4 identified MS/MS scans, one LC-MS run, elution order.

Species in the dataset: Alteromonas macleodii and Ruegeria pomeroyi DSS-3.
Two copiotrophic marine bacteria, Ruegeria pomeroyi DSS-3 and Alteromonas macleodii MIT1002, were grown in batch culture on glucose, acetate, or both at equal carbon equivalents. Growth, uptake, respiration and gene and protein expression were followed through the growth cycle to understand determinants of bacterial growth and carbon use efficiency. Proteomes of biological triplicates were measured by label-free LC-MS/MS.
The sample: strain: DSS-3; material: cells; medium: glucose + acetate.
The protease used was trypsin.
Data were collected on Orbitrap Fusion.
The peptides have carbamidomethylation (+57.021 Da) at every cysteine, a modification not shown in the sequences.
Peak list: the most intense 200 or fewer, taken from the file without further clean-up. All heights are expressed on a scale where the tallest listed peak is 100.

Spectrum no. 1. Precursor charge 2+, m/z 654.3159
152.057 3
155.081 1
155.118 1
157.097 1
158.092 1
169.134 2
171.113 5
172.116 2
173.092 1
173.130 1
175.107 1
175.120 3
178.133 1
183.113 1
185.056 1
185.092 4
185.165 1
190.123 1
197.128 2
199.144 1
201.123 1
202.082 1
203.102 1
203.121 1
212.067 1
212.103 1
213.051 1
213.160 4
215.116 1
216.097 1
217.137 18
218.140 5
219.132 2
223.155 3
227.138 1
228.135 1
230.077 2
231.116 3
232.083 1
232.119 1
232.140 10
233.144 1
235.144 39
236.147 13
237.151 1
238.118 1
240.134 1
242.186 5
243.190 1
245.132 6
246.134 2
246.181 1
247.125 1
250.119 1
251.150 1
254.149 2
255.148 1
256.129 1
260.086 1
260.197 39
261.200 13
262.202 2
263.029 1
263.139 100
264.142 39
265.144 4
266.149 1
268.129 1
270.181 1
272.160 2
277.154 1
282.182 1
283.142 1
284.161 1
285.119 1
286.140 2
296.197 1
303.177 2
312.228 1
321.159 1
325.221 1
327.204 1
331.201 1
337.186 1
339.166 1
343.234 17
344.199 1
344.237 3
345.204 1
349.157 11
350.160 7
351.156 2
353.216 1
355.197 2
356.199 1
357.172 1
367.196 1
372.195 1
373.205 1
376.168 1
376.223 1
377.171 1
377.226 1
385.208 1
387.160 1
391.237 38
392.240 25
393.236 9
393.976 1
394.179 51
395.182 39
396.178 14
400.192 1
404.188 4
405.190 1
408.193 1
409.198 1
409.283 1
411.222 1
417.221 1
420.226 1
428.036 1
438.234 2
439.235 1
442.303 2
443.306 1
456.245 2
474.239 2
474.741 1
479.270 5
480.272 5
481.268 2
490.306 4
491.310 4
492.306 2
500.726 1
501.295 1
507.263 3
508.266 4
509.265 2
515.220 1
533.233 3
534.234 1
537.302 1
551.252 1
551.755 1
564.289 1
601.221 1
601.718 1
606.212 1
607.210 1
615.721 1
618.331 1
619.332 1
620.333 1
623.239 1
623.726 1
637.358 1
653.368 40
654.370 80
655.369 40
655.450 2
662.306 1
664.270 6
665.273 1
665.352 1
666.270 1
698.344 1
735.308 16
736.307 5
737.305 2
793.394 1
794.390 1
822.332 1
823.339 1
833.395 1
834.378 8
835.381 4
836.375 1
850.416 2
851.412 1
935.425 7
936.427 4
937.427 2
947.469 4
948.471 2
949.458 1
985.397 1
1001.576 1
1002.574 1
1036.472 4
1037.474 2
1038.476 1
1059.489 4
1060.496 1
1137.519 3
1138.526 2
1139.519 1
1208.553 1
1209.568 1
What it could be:
#1 VATTTVAMEGDGR (99%)
Calculated monoisotopic mass: 1306.6187 Da
Error: -1.1 ppm
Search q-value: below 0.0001
Labelled peaks: 158.092: y1-NH3 | 171.113: b2 | 175.120: y1 | 215.116: y2-NH3 | 232.140: y2 | 233.144: y2 M+1 | 254.149: b3-H2O | 272.160: b3 | 355.197: b4-H2O | 356.199: b4-H2O M+1 | 373.205: b4 | 387.160: y4-NH3 | 404.188: y4 | 405.190: y4 M+1 | 456.245: b5-H2O | 515.220: y5-H2O | 533.233: y5 | 534.234: y5 M+1 | 664.270: y6 | 665.273: y6 M+1 | 735.308: y7 | 736.307: y7 M+1 | 737.305: y7 M+2 | 834.378: y8 | 835.381: y8 M+1 | 935.425: y9 | 936.427: y9 M+1 | 937.427: y9 M+2 | 1036.472: y10 | 1037.474: y10 M+1 | 1038.476: y10 M+2 | 1137.519: y11 | 1138.526: y11 M+1 | 1139.519: y11 M+2 | 1208.553: y12

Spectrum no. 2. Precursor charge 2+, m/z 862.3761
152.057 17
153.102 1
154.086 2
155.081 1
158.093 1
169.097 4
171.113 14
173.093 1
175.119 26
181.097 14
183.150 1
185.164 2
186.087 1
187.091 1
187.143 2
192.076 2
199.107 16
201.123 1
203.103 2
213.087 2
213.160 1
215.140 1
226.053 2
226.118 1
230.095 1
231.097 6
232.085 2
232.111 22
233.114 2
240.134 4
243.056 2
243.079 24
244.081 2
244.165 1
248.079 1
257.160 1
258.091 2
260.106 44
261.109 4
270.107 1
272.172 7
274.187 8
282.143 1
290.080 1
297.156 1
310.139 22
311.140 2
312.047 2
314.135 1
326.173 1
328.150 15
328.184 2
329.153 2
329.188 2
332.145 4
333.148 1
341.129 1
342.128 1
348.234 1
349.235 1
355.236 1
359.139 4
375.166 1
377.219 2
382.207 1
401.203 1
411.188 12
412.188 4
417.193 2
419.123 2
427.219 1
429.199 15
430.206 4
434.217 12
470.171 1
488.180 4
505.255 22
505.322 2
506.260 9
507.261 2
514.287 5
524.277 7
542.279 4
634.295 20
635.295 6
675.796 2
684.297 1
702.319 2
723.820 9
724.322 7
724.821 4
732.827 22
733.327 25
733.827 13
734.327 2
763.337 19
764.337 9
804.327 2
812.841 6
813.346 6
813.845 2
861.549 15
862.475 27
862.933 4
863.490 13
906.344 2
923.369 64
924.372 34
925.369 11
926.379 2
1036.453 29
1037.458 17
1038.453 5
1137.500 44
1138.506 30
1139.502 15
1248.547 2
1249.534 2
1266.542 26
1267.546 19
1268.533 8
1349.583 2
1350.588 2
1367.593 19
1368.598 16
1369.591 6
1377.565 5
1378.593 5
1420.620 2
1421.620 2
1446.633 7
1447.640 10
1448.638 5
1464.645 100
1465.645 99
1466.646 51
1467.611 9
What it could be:
#1 VCPTETLCEEACVR (99%)
Calculated monoisotopic mass: 1722.7375 Da
Error: +0.1 ppm
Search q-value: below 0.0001
Labelled peaks: 158.093: y1-NH3 | 171.113: int(PT-CO) | 175.119: y1 | 181.097: int(PT-H2O) | 187.143: int(TL-CO) | 199.107: int(PT) | 203.103: int(TE-CO) | 213.087: int(TE-H2O) | 215.140: int(TL) | 230.095: int(CP-CO) | 231.097: int(TE) | 232.111: a2 | 233.114: a2 M+1 | 257.160: y2-NH3 | 258.091: int(CP) | 260.106: b2 | 261.109: b2 M+1 | 274.187: y2 | 290.080: int(CE) | 310.139: int(PTE-H2O) | 311.140: int(PTE-H2O) M+1 | 314.135: int(TET-H2O) | 328.150: int(PTE) | 329.153: int(PTE) M+1 | 332.145: int(TET) | 333.148: int(TET) M+1 | 341.129: int(CPT-H2O) | 359.139: int(CPT) | 375.166: int(TLC) | 417.193: y3-NH3 | 419.123: int(CEE) | 429.199: int(PTET) | 430.206: int(PTET) M+1 | 434.217: y3 | 488.180: int(CPTE) | 505.255: y4 | 506.260: y4 M+1 | 507.261: y4 M+2 | 542.279: int(PTETL) | 634.295: y5 | 635.295: y5 M+1 | 684.297: y11++ | 723.820: y12-H2O++ | 724.322: y12-H2O++ M+1 | 724.821: y12-H2O++ M+2 | 732.827: y12++ | 733.327: y12++ M+1 | 733.827: y12++ M+2 | 734.327: y12++ M+3 | 763.337: y6 | 764.337: y6 M+1 | 804.327: y13-NH3++ | 812.841: y13++ | 813.346: y13++ M+1 | 813.845: y13++ M+2 | 906.344: y7-NH3 | 923.369: y7 | 924.372: y7 M+1 | 925.369: y7 M+2 | 926.379: y7 M+3 | 1036.453: y8 | 1037.458: y8 M+1 | 1038.453: y8 M+2 | 1137.500: y9 | 1138.506: y9 M+1 | 1139.502: y9 M+2 | 1266.542: y10 | 1267.546: y10 M+1 | 1349.583: y11-H2O | 1350.588: y11-H2O M+1 | 1367.593: y11 | 1368.598: y11 M+1 | 1369.591: y11 M+2 | 1446.633: y12-H2O | 1447.640: y12-H2O M+1 | 1448.638: y12-H2O M+2 | 1464.645: y12 | 1465.645: y12 M+1 | 1466.646: y12 M+2

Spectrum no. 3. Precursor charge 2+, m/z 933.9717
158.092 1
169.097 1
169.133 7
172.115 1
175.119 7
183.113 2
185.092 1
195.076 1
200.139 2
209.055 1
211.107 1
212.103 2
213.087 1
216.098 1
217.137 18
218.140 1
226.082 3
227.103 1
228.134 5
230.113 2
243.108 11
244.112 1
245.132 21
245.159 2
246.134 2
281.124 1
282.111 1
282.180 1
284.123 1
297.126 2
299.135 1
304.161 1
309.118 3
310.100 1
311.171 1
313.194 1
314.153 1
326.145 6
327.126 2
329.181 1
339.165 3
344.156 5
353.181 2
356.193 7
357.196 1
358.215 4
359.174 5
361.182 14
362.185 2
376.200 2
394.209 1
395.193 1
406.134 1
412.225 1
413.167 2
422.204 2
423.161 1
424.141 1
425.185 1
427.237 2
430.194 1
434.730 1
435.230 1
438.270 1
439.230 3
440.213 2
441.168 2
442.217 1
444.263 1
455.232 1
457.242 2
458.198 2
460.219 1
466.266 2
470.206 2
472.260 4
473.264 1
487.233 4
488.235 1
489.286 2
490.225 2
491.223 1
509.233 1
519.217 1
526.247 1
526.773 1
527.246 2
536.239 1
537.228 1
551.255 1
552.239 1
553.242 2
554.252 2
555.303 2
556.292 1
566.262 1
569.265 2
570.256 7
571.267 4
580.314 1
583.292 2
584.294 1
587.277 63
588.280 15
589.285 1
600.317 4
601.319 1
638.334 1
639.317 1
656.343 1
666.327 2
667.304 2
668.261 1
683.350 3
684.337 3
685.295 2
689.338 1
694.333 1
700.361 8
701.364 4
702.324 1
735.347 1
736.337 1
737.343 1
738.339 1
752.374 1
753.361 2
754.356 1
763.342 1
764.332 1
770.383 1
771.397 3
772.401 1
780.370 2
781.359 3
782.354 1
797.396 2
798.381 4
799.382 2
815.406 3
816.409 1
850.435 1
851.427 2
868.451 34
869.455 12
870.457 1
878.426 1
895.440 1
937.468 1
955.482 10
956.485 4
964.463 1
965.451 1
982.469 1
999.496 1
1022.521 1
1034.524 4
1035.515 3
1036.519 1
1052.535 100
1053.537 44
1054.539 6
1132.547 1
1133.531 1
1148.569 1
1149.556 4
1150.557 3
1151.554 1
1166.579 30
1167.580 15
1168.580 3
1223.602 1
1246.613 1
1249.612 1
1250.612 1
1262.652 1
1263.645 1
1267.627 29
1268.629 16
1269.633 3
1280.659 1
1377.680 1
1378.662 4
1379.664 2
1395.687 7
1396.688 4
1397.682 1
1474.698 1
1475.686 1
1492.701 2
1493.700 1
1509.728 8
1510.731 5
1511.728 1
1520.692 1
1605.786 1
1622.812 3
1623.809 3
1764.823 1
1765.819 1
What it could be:
#1 IMLNQTNPSPALPEGER (99%)
Calculated monoisotopic mass: 1865.9305 Da
Error: -0.9 ppm
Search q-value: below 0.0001
Labelled peaks: 158.092: y1-NH3 | 169.097: int(PA) | 175.119: y1 | 185.092: int(PS) | 200.139: int(LN-CO) | 212.103: int(NP) | 216.098: int(TN) | 217.137: a2 | 218.140: a2 M+1 | 227.103: int(PE) | 228.134: int(LN) | 230.113: int(QT) | 243.108: int(NQ) | 244.112: int(NQ) M+1 | 245.132: b2 | 246.134: b2 M+1 | 281.124: int(NPS-H2O) | 282.180: int(PAL) | 284.123: int(PEG) | 299.135: int(NPS) | 304.161: y2 | 344.156: y3-NH3 | 353.181: int(PSPA) | 356.193: int(LNQ) | 357.196: int(LNQ) M+1 | 358.215: b3 | 359.174: int(MLN) | 361.182: y3 | 362.185: y3 M+1 | 413.167: int(PEGE) | 434.730: y8++ | 435.230: y8++ M+1 | 444.263: a4 | 455.232: b4-NH3 | 457.242: int(LNQT) | 458.198: int(NQTN) | 466.266: int(PSPAL) | 472.260: b4 | 473.264: b4 M+1 | 487.233: int(MLNQ) | 488.235: int(MLNQ) M+1 | 490.225: y4 | 526.773: y10++ | 569.265: y5-H2O | 570.256: y5-NH3 | 583.292: b5-NH3 | 584.294: b5-NH3 M+1 | 587.277: y5 | 588.280: y5 M+1 | 589.285: y5 M+2 | 600.317: b5 | 601.319: b5 M+1 | 683.350: b6-H2O | 684.337: b6-NH3 | 689.338: y13-H2O++ | 700.361: y6 | 701.364: y6 M+1 | 771.397: y7 | 772.401: y7 M+1 | 797.396: b7-H2O | 798.381: b7-NH3 | 799.382: b7-NH3 M+1 | 815.406: b7 | 816.409: b7 M+1 | 850.435: y8-H2O | 851.427: y8-NH3 | 868.451: y8 | 869.455: y8 M+1 | 870.457: y8 M+2 | 895.440: b8-NH3 | 937.468: y9-H2O | 955.482: y9 | 956.485: y9 M+1 | 982.469: b9-NH3 | 999.496: b9 | 1034.524: y10-H2O | 1052.535: y10 | 1053.537: y10 M+1 | 1054.539: y10 M+2 | 1148.569: y11-H2O | 1166.579: y11 | 1167.580: y11 M+1 | 1168.580: y11 M+2 | 1249.612: y12-H2O | 1250.612: y12-H2O M+1 | 1262.652: b12-H2O | 1263.645: b12-NH3 | 1267.627: y12 | 1268.629: y12 M+1 | 1269.633: y12 M+2 | 1280.659: b12 | 1377.680: y13-H2O | 1378.662: y13-NH3 | 1379.664: y13-NH3 M+1 | 1395.687: y13 | 1396.688: y13 M+1 | 1397.682: y13 M+2 | 1492.701: y14-NH3 | 1493.700: y14-NH3 M+1 | 1509.728: y14 | 1510.731: y14 M+1 | 1511.728: y14 M+2 | 1605.786: y15-NH3 | 1622.812: y15 | 1623.809: y15 M+1

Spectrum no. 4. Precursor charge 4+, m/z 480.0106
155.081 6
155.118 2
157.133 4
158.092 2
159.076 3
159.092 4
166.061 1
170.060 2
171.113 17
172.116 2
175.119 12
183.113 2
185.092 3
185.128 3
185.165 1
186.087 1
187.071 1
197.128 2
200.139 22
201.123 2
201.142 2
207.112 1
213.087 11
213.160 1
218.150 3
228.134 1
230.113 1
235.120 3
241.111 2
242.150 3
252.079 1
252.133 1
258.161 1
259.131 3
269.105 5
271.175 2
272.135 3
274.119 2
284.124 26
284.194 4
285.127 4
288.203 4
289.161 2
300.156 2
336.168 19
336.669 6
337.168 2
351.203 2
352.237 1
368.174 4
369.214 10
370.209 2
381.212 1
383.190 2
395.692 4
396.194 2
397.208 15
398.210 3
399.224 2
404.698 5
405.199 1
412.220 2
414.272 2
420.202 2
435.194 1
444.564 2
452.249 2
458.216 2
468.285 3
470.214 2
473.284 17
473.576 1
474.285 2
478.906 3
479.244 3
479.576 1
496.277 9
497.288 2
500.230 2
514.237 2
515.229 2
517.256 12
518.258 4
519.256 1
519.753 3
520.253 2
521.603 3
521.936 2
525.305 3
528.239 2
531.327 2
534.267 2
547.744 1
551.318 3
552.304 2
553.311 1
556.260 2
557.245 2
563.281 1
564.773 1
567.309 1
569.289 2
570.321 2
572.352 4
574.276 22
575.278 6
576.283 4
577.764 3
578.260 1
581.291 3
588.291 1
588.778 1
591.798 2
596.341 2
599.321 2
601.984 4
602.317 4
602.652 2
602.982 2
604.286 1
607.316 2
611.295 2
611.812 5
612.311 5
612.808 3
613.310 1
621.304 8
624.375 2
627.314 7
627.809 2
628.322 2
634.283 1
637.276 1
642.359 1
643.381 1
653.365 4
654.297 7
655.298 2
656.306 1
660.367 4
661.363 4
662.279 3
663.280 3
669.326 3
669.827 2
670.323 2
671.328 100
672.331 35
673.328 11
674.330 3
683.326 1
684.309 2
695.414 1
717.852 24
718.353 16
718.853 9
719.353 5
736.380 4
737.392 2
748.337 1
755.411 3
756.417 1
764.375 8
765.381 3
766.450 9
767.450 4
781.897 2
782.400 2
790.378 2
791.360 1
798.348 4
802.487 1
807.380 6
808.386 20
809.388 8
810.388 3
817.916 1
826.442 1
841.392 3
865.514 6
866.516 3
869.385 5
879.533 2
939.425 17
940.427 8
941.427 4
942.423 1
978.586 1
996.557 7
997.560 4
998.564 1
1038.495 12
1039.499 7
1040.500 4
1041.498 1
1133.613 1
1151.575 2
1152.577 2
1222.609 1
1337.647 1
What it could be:
#1 LGLAKPDAIVMHPGPMNR (99%)
Calculated monoisotopic mass: 1916.0124 Da
Error: +0.4 ppm
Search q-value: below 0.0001
Labelled peaks: 155.081: int(PG) | 157.133: int(LA-CO) | 158.092: y1-NH3 | 159.076: int(DA-CO) | 171.113: b2 | 172.116: b2 M+1 | 175.119: y1 | 185.092: int(PD-CO) | 185.128: int(LA) | 185.165: int(IV-CO) | 187.071: int(DA) | 200.139: int(AK) | 201.142: int(AK) M+1 | 213.087: int(PD) | 213.160: int(IV) | 235.120: int(HP) | 241.111: int(MH-CO) | 242.150: int(GLA) | 252.133: int(PGP) | 259.131: y4++ | 269.105: int(MH) | 272.135: y2-NH3 | 284.124: int(PDA) | 284.194: b3 | 285.127: int(PDA) M+1 | 289.161: y2 | 300.156: int(DAI) | 336.168: y6++ | 336.669: y6++ M+1 | 337.168: y6++ M+2 | 368.174: int(VMH) | 397.208: int(PDAI) | 398.210: int(PDAI) M+1 | 399.224: int(DAIV) | 404.698: y7++ | 405.199: y7++ M+1 | 412.220: int(AKPD) | 420.202: y3 | 470.214: y8++ | 496.277: int(PDAIV) | 500.230: y4-NH3 | 517.256: y4 | 518.258: y4 M+1 | 519.256: y4 M+2 | 519.753: y9++ | 520.253: y9++ M+1 | 521.603: y14+++ | 521.936: y14+++ M+1 | 557.245: y5-NH3 | 574.276: y5 | 575.278: y5 M+1 | 576.283: y5 M+2 | 601.984: y17+++ | 602.317: y17+++ M+1 | 602.652: y17+++ M+2 | 602.982: y17+++ M+3 | 611.812: y11++ | 612.311: y11++ M+1 | 612.808: y11++ M+2 | 613.310: y11++ M+3 | 627.314: int(PDAIVM) | 628.322: int(PDAIVM) M+1 | 654.297: y6-NH3 | 655.298: y6-NH3 M+1 | 656.306: y6-NH3 M+2 | 669.326: y12++ | 669.827: y12++ M+1 | 670.323: y12++ M+2 | 671.328: y6 | 672.331: y6 M+1 | 673.328: y6 M+2 | 674.330: y6 M+3 | 695.414: b7 | 717.852: y13++ | 718.353: y13++ M+1 | 718.853: y13++ M+2 | 719.353: y13++ M+3 | 766.450: b8 | 767.450: b8 M+1 | 781.897: y14++ | 782.400: y14++ M+1 | 791.360: y7-NH3 | 808.386: y7 | 809.388: y7 M+1 | 810.388: y7 M+2 | 879.533: b9 | 939.425: y8 | 940.427: y8 M+1 | 941.427: y8 M+2 | 942.423: y8 M+3 | 1038.495: y9 | 1039.499: y9 M+1 | 1040.500: y9 M+2 | 1041.498: y9 M+3 | 1151.575: y10 | 1152.577: y10 M+1 | 1222.609: y11 | 1337.647: y12